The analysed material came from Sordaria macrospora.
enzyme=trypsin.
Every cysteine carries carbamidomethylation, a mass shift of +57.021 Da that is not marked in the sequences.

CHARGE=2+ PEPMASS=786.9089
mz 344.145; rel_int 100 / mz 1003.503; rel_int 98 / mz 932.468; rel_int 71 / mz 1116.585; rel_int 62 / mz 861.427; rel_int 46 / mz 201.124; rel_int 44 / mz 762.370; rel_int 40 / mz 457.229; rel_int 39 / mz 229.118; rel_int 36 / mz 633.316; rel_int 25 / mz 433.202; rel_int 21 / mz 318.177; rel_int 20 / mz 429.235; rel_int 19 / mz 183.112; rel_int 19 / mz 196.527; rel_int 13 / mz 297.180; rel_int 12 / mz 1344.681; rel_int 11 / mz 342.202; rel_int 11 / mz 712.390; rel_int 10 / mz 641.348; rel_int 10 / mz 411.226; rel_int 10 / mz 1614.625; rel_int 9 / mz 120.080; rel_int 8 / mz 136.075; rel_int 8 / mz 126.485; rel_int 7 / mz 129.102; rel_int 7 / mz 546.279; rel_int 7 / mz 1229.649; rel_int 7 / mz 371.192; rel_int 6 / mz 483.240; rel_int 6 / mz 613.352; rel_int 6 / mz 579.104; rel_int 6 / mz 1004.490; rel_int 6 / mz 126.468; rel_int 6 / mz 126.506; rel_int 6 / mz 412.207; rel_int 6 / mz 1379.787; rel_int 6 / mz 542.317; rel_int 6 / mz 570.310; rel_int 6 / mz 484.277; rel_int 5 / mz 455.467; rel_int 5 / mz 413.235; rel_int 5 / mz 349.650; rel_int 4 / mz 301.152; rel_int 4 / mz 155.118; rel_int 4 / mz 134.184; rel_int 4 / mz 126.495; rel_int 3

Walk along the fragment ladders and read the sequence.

Converting the precursor at m/z 786.9089 (2+) to neutral mass gives 1571.803 Da.

Stepping through the y ions from the C-terminus, beginning from water plus a proton (19.018):
y(n) 318.177: +299.159 = tentatively L/I + W, order unknown
y(n) 433.202: +115.025 = D
y(n) 546.279: +113.077 = L/I
y(n) 633.316: +87.037 = S
y(n) 762.370: +129.054 = E
y(n) 861.427: +99.057 = V
y(n) 932.468: +71.041 = A
y(n) 1003.503: +71.035 = A
y(n) 1116.585: +113.082 = L/I
y(n) 1344.681: +228.096 = tentatively D + L/I, or E + V, or M + P, or N + N, order unknown
Last y ion to whole peptide (MH+): 228.13 = tentatively D + L/I, or E + V, order unknown

Stepping through the b ions from the N-terminus, beginning from a proton (1.007):
b2 229.118: +228.111 = tentatively D + L/I, or E + V, or M + P, order unknown
b3 344.145: +115.027 = D
b4 457.229: +113.084 = L/I
b5 570.310: +113.081 = L/I
b6 641.348: +71.038 = A
b7 712.390: +71.042 = A

Result: <228.111>DLLAAVESLD<299.159>, incomplete where a mass is shown. Leu and Ile weigh the same, so both are written L.

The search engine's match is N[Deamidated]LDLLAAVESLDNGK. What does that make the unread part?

N[Deamidated]L weighs 228.111, for the gap of 228.111.
NGK weighs 299.159, for the gap of 299.159.
The peptide's calculated mass is 1571.804 Da.

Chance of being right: 98%
Fragment annotation:
b3 344.145
y10 1003.503
y9 932.468
y11 1116.585
y8 861.427
a2 201.124
y7 762.370
b4 457.229
b2 229.118
y6 633.316
y4 433.202
y3 318.177
a4 429.235
y13 1344.681
LDL internal 342.202
b7 712.390
b6 641.348
y1-H2O 129.102
y5 546.279
AAVE internal 371.192
a6 613.352
a5 542.317
b5 570.310
DLLA internal 413.235
y3-NH3 301.152